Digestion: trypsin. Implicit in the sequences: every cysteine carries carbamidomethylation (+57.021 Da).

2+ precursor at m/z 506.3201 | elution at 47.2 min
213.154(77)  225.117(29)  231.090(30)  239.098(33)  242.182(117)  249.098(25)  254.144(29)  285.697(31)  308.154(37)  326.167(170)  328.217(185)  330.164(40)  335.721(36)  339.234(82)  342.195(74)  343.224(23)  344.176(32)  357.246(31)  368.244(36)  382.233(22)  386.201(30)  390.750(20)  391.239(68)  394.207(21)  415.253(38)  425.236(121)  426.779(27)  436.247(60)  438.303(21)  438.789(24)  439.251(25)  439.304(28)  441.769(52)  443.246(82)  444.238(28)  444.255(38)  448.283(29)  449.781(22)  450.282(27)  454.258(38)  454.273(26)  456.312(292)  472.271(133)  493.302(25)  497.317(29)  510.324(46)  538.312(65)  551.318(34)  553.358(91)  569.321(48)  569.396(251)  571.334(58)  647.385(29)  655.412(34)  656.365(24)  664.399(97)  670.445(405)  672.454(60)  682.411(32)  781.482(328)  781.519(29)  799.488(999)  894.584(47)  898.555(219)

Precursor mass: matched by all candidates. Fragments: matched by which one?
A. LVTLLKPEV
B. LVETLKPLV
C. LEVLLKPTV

Best fit: B

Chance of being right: 0.99
Peak assignments:
b2	213.154
int(ETL-H2O)	326.167
y3	328.217
int(VET)	330.164
y6(2+)	335.721
int(LKP)	339.234
b3	342.195
int(ETL)	344.176
b7-H2O(2+)	382.233
b7(2+)	391.239
a4	415.253
b4-H2O	425.236
y4-H2O	438.303
b4	443.246
y8(2+)	449.781
y4	456.312
int(ETLK)	472.271
precursor-H2O(2+)	497.317
b5-H2O	538.312
y5	569.396
y6	670.445
b7	781.482
y7	799.488
y8	898.555